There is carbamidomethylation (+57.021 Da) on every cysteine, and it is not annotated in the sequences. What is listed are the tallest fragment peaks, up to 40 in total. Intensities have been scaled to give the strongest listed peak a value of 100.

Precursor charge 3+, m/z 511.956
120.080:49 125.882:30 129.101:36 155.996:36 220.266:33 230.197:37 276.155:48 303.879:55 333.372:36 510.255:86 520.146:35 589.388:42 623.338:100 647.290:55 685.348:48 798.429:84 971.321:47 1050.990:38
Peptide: IELLASNGLLNLTY (prob. 0.60); or something unlisted (prob. 0.40)
Measured neutral mass: 1532.846 Da
What each peak is: 510.255 [y4+] | 623.338 [y5+] | 798.429 [b8+]

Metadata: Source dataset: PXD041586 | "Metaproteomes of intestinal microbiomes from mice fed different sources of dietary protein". Experimental condition: strain: C57BL/6J; material: feces; treatment: 20% casein protein diet. Protease for the digest: trypsin. These are HCD spectra acquired on Q Exactive HF.